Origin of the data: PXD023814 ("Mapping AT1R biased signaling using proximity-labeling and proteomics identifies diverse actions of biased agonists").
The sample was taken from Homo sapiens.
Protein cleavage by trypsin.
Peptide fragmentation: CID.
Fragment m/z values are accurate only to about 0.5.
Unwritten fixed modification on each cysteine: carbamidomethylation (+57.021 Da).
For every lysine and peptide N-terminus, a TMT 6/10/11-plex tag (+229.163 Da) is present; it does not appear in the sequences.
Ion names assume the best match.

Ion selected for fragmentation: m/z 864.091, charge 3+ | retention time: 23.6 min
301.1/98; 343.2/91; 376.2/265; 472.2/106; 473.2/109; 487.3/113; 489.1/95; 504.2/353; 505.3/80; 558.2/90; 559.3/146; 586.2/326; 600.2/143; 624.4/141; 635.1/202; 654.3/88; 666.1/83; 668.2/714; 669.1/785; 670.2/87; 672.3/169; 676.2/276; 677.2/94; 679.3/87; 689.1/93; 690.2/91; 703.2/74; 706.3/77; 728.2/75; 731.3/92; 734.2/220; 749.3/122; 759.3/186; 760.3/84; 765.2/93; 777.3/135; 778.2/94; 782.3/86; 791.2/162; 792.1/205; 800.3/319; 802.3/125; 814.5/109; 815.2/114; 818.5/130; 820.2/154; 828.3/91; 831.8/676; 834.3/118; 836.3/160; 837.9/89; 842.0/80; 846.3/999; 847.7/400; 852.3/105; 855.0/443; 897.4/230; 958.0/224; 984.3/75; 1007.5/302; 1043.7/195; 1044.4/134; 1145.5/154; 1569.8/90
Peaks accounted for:
mz,ion
301.1,b1
376.2,y1
487.3,y2-NH3
504.2,y2
505.3,y2 iso1
624.4,b4
676.2,y4
677.2,y4 iso1
782.3,b6
791.2,y5
792.1,b15 2+
836.3,b16 2+
847.7,y15 2+
897.4,b7
958.0,b18 2+
1007.5,y7
1044.4,b20 2+
1145.5,y21 2+
Likeliest peptide: APLLASDSSSSGGSHSEDGDQK 99%
Calculated mass: 2589.2560 Da | Bonds covered: 10 of 21 | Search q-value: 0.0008 | Species: Homo sapiens | Order taken from the database: P2-L4, A5-S6, S8-H15, G19-D20